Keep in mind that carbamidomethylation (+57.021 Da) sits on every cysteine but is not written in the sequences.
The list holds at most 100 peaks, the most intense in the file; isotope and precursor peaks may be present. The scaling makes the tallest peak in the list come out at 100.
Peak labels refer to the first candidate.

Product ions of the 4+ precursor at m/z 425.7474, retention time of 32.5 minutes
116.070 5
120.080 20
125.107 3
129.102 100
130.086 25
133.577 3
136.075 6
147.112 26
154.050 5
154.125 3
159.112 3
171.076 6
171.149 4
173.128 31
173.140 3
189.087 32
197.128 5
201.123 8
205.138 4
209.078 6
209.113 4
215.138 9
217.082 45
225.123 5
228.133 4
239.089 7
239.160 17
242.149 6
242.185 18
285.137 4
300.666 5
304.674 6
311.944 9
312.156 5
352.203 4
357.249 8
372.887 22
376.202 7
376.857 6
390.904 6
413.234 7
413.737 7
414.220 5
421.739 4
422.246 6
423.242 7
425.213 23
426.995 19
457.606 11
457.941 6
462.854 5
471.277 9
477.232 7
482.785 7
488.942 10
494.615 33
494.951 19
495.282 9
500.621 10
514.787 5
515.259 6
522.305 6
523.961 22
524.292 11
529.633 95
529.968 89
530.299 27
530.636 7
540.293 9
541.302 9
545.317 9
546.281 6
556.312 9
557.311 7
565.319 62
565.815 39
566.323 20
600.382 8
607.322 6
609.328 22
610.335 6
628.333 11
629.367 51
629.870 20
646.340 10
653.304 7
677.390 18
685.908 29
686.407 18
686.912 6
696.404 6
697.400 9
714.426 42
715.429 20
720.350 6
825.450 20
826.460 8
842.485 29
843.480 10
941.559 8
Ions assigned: 129.102 [y1-H2O], 130.086 [y1-NH3], 147.112 [y1], 171.076 [internal ST-H2O], 173.128 [a2], 189.087 [internal ST], 201.123 [b2], 217.082 [internal SE], 228.133 [internal VQ], 242.185 [y2-H2O], 312.156 [b3-H2O], 357.249 [y3], 413.234 [y7-NH3++], 413.737 [y7-NH3++ M+1], 457.606 [y12+++], 457.941 [y12+++ M+1], 471.277 [y8++], 500.621 [y13+++], 529.633 [y14+++], 529.968 [y14+++ M+1], 530.299 [y14+++ M+2], 530.636 [y14+++ M+3], 556.312 [y10-H2O++], 565.319 [y10++], 600.382 [y5], 629.367 [y11++], 629.870 [y11++ M+1], 677.390 [y12-NH3++], 685.908 [y12++], 686.407 [y12++ M+1], 686.912 [y12++ M+2], 697.400 [y6-NH3], 714.426 [y6], 715.429 [y6 M+1], 825.450 [y7-NH3], 826.460 [y7-NH3 M+1], 842.485 [y7], 941.559 [y8]
Proposed peptides:
#1 LSELKSTVQNSRPIK, probability 0.99
Modified residues: none; Elemental formula: C73H130N22O24; Calculated mass: 1698.9628 Da; Precursor mass error: -1.4 ppm; Matched intensity: 62%; Source protein: DnaJ homolog subfamily C member 1 (DNAJC1, Q96KC8); Residues: 387-401; Taxon: Homo sapiens; Residues the ladder does not order: S6-T7, S11-R12, P13-I14

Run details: The sample material stems from Homo sapiens. The digesting enzyme was trypsin. Fragment ions were generated by HCD.